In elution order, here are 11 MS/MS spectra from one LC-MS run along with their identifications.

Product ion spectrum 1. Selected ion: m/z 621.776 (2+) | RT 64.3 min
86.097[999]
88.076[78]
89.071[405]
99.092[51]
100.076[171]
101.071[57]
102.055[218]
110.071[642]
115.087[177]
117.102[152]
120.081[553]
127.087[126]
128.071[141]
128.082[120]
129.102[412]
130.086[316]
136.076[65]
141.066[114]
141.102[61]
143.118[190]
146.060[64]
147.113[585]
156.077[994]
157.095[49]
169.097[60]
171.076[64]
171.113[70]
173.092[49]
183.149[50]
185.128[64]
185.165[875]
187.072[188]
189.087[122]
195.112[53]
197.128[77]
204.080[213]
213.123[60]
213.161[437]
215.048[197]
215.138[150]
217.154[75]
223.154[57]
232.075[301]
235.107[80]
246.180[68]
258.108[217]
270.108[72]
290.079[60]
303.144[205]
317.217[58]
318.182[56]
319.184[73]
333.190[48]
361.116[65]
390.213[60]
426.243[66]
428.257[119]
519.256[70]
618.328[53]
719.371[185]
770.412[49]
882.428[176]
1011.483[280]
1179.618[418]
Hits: {"AC[+57.0215]EYTVEGWK": "confident"}
Intensity explained: 25%
Order not fixed by the main ion series: A1-C2
Annotated peaks: 102.055 imm. E, 129.102 y1-H2O, 130.086 y1-NH3, 136.076 imm. Y, 147.113 y1, 204.080 a2, 232.075 b2, 333.190 y2, 361.116 b3, 390.213 y3, 519.256 y4, 618.328 y5, 719.371 y6, 882.428 y7, 1011.483 y8

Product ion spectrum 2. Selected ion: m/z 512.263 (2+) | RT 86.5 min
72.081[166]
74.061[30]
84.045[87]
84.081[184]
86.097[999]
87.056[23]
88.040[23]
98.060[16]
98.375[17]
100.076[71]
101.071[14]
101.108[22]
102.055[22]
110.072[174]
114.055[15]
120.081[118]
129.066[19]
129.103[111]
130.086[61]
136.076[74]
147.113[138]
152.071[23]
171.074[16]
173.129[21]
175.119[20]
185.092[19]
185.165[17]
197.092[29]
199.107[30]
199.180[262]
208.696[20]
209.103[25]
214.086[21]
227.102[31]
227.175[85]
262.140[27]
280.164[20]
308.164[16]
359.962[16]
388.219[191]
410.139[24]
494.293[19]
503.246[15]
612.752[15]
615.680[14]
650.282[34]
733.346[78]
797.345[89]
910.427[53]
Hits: {"ILFM[+15.9949]DPSGK": "confident"}
Intensity explained: 69%
Order not fixed by the main ion series: P6-G8
Annotated peaks: 84.081 imm. K-NH3, 86.097 imm. L/I, 88.040 imm. D, 101.108 imm. K, 120.081 imm. F, 129.103 y1-H2O, 130.086 y1-NH3, 147.113 y1, 185.092 internal PS, 199.180 a2, 227.175 b2, 388.219 y4, 410.139 internal FM[+15.9949]D, 503.246 y5, 650.282 y6, 733.346 y7-CH4SO, 797.345 y7, 910.427 y8

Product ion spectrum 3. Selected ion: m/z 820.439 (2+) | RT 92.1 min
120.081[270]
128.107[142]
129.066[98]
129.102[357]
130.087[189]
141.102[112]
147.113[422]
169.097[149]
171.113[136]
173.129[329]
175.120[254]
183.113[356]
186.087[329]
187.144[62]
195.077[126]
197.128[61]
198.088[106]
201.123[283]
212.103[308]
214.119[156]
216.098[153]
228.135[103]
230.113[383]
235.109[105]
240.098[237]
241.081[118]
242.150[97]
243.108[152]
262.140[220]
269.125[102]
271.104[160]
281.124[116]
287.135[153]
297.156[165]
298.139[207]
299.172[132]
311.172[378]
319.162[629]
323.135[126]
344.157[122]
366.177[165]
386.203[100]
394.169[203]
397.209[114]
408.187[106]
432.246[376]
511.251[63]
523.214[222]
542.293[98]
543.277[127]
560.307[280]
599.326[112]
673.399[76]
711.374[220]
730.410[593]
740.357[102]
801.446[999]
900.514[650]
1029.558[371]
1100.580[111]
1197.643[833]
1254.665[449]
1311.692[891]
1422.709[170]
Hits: {"VTQGGPAEVAGLQIGDK": "confident"}
Intensity explained: 79%
Order not fixed by the main ion series: V1-T2, P6-A7, G11-L12
Annotated peaks: 129.066 internal AG, 129.102 y1-H2O, 130.087 y1-NH3, 141.102 internal PA-CO, 147.113 y1, 169.097 internal PA, 171.113 internal VA, 173.129 a2, 183.113 b2-H2O, 186.087 internal QG, 201.123 b2, 212.103 internal GGP, 228.135 internal VAG, 230.113 internal TQ, 242.150 internal LQ, 243.108 internal QGG, 262.140 y2, 269.125 internal TQG-H2O, 287.135 internal TQG, 298.139 internal PAE, 299.172 internal GLQ, 311.172 b3-H2O, 319.162 y3, 344.157 internal TQGG, 386.203 b4, 397.209 internal PAEV, 432.246 y4, 542.293 y5-H2O, 543.277 y5-NH3, 560.307 y5, 599.326 y12++, 711.374 y15-H2O++, 730.410 y7, 740.357 b8, 801.446 y8, 900.514 y9, 1029.558 y10, 1197.643 y12, 1254.665 y13, 1311.692 y14, 1422.709 y15-NH3

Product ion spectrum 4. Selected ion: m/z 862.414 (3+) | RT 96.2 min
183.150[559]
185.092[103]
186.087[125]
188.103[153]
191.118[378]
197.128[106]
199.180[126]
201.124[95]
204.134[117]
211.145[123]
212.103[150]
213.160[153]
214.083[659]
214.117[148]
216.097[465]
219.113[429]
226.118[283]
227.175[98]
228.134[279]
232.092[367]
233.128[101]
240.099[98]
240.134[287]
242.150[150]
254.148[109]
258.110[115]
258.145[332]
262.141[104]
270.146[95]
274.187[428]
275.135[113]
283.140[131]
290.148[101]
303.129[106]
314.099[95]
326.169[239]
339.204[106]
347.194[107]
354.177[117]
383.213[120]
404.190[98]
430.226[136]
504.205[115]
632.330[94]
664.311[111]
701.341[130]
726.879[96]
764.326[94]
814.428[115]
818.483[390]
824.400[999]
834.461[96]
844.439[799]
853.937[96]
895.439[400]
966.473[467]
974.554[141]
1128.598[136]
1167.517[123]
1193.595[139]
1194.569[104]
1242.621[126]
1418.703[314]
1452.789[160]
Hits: {"AFANPYPDYQPQGAVAAPSAADAHR": "fairly confident"}
Intensity explained: 39%
Order not fixed by the main ion series: A1-F2, P5-Y6, P7-Q10, P11-Q12, G13-V15, P18-D22, A23-R25
Annotated peaks: 191.118 a2, 219.113 b2, 228.134 internal GAV, 240.134 internal AAP, 242.150 internal AVA, 258.110 internal AAD, 283.140 internal ANP, 290.148 b3, 339.204 internal VAAP, 354.177 internal QPQ, 383.213 y3, 404.190 b4, 504.205 internal PDYQ, 664.311 b6, 701.341 y15-NH3++, 764.326 internal PYPDYQ, 824.400 y8, 895.439 y9, 966.473 y10, 1167.517 b10, 1193.595 y13, 1418.703 y15

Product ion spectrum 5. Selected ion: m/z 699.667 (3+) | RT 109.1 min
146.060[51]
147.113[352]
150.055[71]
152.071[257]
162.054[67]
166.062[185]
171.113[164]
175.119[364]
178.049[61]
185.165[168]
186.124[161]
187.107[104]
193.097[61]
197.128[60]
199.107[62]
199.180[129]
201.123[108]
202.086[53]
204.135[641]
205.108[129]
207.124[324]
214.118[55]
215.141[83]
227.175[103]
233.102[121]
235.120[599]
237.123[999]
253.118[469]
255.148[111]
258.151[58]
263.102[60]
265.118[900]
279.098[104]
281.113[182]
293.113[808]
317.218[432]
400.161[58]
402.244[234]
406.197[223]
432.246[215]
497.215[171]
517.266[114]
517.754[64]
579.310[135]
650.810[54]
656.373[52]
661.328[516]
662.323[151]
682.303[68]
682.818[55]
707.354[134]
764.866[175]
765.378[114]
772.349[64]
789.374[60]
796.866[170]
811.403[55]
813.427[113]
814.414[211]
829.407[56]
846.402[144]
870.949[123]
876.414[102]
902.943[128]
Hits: {"YELVDISQDNALREEM[+15.9949]R": "fairly confident"}
Intensity explained: 26%
Order not fixed by the main ion series: Y1-E2, D5-I6, S7-D9, N10-M16
Annotated peaks: 175.119 y1, 265.118 a2, 293.113 b2, 406.197 b3, 517.754 y8++, 650.810 y11-CH4SO++, 682.818 y11++, 764.866 y13-CH4SO++, 796.866 y13++, 846.402 y14++, 870.949 y15-CH4SO++, 902.943 y15++

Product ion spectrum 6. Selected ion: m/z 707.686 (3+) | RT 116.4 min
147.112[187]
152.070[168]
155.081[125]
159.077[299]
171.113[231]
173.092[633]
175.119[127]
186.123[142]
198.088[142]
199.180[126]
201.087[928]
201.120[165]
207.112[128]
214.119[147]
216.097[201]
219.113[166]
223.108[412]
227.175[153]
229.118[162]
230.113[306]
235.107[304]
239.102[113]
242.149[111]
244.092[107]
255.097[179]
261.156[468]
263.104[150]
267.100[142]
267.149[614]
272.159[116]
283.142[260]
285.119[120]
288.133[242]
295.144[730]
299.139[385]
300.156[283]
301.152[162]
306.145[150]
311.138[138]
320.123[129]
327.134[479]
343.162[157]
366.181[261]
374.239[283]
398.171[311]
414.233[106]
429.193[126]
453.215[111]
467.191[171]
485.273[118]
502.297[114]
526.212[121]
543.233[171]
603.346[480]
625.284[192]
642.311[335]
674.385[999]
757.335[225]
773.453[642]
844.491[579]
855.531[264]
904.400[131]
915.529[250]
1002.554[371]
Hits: {"AEVENVDFSQSAAVATQINK": "confident"}
Intensity explained: 65%
Order not fixed by the main ion series: A1-E2, S9-Q10
Annotated peaks: 147.112 y1, 159.077 internal SA, 171.113 internal AV, 173.092 a2, 186.123 internal NV-CO, 198.088 internal SQ-H2O, 201.087 b2, 207.112 internal FS-CO, 214.119 internal NV, 216.097 internal SQ, 229.118 internal EV, 230.113 internal TQ, 235.107 internal FS, 242.149 internal QI, 244.092 internal EN, 261.156 y2, 263.104 internal DF, 272.159 a3, 283.142 internal ATQ-H2O, 300.156 b3, 301.152 internal ATQ, 343.162 internal VEN, 374.239 y3, 414.233 y8-NH3++, 429.193 b4, 485.273 y4-NH3, 502.297 y4, 526.212 b5-NH3, 543.233 b5, 603.346 y5, 625.284 b6-NH3, 642.311 b6, 674.385 y6, 757.335 b7, 773.453 y7, 844.491 y8, 904.400 b8, 915.529 y9, 1002.554 y10

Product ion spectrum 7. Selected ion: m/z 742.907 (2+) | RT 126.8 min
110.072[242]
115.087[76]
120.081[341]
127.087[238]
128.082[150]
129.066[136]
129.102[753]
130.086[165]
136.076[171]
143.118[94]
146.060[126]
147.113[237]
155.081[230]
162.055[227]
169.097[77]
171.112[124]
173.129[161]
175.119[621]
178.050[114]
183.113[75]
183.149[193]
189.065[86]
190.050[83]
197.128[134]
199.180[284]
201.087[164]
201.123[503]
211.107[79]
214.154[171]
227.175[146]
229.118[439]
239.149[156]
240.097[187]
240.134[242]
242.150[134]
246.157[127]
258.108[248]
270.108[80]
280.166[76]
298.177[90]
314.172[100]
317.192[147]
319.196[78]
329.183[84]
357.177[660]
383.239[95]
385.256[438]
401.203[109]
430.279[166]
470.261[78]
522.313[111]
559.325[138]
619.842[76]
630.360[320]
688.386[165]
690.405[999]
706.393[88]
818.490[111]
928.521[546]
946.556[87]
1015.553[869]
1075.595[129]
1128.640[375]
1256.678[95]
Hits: {"VEQLSGQLAELAAR": "confident"}
Intensity explained: 39%
Order not fixed by the main ion series: V1-E2, G6-L8
Annotated peaks: 175.119 y1, 201.123 a2, 211.107 b2-H2O, 229.118 b2, 246.157 y2, 314.172 internal LAE, 317.192 y3, 329.183 a3, 357.177 b3, 430.279 y4, 470.261 b4, 559.325 y5, 619.842 y12-H2O++, 630.360 y6, 928.521 y9, 1015.553 y10, 1128.640 y11, 1256.678 y12

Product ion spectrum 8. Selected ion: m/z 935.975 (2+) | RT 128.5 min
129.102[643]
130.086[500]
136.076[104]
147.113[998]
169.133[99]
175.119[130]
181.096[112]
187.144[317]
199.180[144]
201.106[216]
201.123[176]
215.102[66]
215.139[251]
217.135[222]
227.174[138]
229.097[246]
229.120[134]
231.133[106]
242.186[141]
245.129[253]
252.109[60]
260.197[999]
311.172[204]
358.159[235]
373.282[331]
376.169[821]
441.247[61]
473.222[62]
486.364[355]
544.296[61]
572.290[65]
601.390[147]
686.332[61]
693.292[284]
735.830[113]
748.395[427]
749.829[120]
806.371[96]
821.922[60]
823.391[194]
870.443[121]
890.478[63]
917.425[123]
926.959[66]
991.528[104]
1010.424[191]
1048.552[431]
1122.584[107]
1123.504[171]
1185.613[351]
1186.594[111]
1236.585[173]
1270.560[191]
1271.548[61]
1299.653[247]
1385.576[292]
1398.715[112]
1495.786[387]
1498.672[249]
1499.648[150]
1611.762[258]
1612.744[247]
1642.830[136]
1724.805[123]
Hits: {"MPFPVNHGTSSDDLLLK": "confident"}
Intensity explained: 81%
Order not fixed by the main ion series: S10-D12
Annotated peaks: 129.102 y1-H2O, 130.086 y1-NH3, 147.113 y1, 199.180 internal LL-CO, 201.106 a2, 201.123 internal DL-CO, 217.135 internal PF-CO, 227.174 internal LL, 229.097 b2, 229.120 internal DL, 242.186 y2-H2O, 245.129 internal PF, 252.109 internal NH, 260.197 y2, 311.172 internal PVN, 358.159 b3-H2O, 373.282 y3, 376.169 b3, 441.247 internal PFPV, 473.222 b4, 486.364 y4, 544.296 a5, 572.290 b5, 601.390 y5, 686.332 b6, 693.292 b13++, 748.395 y14++, 749.829 b14++, 806.371 b15++, 821.922 y15++, 823.391 b7, 870.443 y16++, 890.478 y8, 926.959 p-H2O++, 991.528 y9, 1048.552 y10, 1185.613 y11, 1270.560 b12, 1299.653 y12, 1385.576 b13, 1398.715 y13, 1495.786 y14, 1498.672 b14, 1611.762 b15, 1642.830 y15, 1724.805 b16

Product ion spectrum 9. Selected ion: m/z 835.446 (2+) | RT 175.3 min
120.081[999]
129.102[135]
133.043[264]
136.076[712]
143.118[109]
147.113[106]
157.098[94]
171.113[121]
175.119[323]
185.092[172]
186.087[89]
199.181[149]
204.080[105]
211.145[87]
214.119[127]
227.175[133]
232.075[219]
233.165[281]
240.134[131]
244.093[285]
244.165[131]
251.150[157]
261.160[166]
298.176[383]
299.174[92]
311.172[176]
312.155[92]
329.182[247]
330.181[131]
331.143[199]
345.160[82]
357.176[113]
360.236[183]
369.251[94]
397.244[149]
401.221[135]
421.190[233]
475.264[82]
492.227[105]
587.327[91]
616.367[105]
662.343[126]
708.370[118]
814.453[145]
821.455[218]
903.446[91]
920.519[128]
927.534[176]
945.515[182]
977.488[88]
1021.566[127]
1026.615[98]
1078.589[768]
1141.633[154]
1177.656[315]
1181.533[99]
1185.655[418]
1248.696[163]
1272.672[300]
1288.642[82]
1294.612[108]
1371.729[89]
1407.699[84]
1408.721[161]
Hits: {"ADGLQPDMLISLTAPK": "fairly confident"}
Intensity explained: 17%
Order not fixed by the main ion series: A1-G3, P6-I10, S11-A14
Annotated peaks: 129.102 y1-H2O, 147.113 y1, 244.093 b3, 244.165 y2, 298.176 y3-NH3, 329.182 a4, 357.176 b4, 616.367 y6, 1185.655 y11, 1408.721 b14-H2O

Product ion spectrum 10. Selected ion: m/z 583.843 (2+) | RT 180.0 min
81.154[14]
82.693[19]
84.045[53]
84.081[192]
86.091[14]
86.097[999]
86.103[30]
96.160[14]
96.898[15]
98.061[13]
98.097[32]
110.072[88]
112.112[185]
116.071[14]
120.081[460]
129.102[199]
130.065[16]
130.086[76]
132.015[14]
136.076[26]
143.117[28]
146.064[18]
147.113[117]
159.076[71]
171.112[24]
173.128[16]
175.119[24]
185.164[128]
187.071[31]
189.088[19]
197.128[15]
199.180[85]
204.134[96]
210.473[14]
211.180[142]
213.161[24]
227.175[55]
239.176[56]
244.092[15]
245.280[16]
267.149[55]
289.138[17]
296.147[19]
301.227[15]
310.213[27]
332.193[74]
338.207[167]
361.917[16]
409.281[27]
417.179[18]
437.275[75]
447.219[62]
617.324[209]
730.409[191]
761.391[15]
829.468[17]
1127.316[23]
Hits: {"[-17.0265]-QILVLGLDGAGK": "confident"}
Intensity explained: 66%
Order not fixed by the main ion series: Q1-L3, G6-L7, G9-A10
Annotated peaks: 84.045 a1, 84.081 imm. K-NH3, 86.097 imm. L/I, 129.102 y1-H2O, 130.086 y1-NH3, 143.117 internal LG-CO, 147.113 y1, 171.112 internal LG, 185.164 internal LV-CO, 197.128 a2, 199.180 internal IL-CO, 204.134 y2, 213.161 internal LV, 227.175 internal IL, 244.092 internal DGA, 310.213 a3, 332.193 y4, 338.207 b3, 409.281 a4, 437.275 b4, 447.219 y5, 617.324 y7, 730.409 y8, 829.468 y9

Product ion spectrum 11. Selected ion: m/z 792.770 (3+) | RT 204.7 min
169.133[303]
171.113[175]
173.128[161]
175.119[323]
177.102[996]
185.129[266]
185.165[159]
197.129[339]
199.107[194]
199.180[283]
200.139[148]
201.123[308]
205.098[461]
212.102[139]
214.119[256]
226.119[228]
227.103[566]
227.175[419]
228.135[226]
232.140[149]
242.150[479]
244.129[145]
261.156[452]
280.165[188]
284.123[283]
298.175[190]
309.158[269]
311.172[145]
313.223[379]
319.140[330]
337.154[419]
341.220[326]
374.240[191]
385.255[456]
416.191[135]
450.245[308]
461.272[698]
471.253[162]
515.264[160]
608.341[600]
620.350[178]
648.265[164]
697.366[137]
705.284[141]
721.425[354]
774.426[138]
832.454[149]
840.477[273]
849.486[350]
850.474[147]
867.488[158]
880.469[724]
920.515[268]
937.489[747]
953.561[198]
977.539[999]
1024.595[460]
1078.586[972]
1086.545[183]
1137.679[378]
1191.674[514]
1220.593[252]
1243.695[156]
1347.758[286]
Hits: {"GFNPVTVNSLGVLTGAQLFSLNK": "confident"}
Intensity explained: 55%
Order not fixed by the main ion series: G1-F2, T6-L10, N22-K23
Annotated peaks: 169.133 internal PV-CO, 171.113 internal LG, 173.128 internal VT-CO, 177.102 a2, 197.129 internal PV, 200.139 internal LN-CO, 201.123 internal VT, 205.098 b2, 212.102 internal NP, 214.119 internal VN, 228.135 internal LN, 242.150 internal QL, 244.129 y2-NH3, 261.156 y2, 280.165 internal PVT-H2O, 298.175 internal PVT, 311.172 internal NPV, 319.140 b3, 374.240 y3, 416.191 b4, 461.272 y4, 515.264 b5, 608.341 y5, 697.366 b7-H2O, 721.425 y6, 832.454 y7-NH3, 849.486 y7, 920.515 y8, 977.539 y9, 1078.586 y10, 1086.545 b11, 1191.674 y11, 1347.758 y13

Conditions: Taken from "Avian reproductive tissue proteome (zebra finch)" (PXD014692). Sample species: Taeniopygia guttata. Gonads dounced in RIPA buffer, 150 µg protein run on NuPAGE gel, 4 molecular-weight fractions per sample, in-gel trypsin digestion, StageTip desalting; EASY-nLC 1200 C18 215-min gradient, Q Exactive HF Top20 DDA, MaxQuant LFQ. Recorded for this sample: run type: fraction series; extract: RIPA buffer protein extract, SDS-PAGE in-gel tryptic digest. Digestion: trypsin. Ions fragmented via HCD.